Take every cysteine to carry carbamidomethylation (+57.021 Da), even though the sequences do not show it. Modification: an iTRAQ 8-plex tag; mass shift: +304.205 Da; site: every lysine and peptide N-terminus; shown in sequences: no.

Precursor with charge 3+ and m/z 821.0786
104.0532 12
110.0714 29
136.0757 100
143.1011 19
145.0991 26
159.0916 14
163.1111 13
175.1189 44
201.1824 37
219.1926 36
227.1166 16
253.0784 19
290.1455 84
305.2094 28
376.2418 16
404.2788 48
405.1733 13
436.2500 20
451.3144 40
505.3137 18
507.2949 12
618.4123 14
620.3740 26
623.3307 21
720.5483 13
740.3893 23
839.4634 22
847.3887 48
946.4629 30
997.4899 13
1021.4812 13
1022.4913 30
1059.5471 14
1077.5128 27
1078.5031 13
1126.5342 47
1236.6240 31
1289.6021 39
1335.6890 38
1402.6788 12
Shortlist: {"MAIFDDEYIIVGSANIN(+0.98)DR": "high, 98%"}
Chemical formula: C101[13C]7H169N26[15N]O36S
Monoisotopic mass: 2460.2149 Da
Matched intensity: 50%
Bonds covered: 12 of 18
Protein: phospholipase D (C7M84_008512, A0A3R7PIK3)
Position in protein: 802-820
Measured neutral mass: 2460.214 Da
Residues the ladder does not order: F4-D6, G12-I16
Assigned peaks:
104.0532 12 imm M
110.0714 29 ?
136.0757 100 imm Y
143.1011 19 ?
145.0991 26 ?
159.0916 14 ?
163.1111 13 ?
175.1189 44 y1
201.1824 37 ?
219.1926 36 ?
227.1166 16 ?
253.0784 19 ?
290.1455 84 y2
305.2094 28 ?
376.2418 16 ?
404.2788 48 ?
405.1733 13 y3
436.2500 20 b1
451.3144 40 ?
505.3137 18 ?
507.2949 12 b2
618.4123 14 ?
620.3740 26 b3
623.3307 21 ?
720.5483 13 ?
740.3893 23 ?
839.4634 22 ?
847.3887 48 y8
946.4629 30 y9
997.4899 13 b6
1021.4812 13 ?
1022.4913 30 ?
1059.5471 14 y10
1077.5128 27 ?
1078.5031 13 ?
1126.5342 47 b7
1236.6240 31 ?
1289.6021 39 b8
1335.6890 38 y12
1402.6788 12 b9

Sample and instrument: The origin of the sample is Penaeus vannamei. Proteins were subjected to digestion with trypsin. Instrument of acquisition: Q Exactive HF.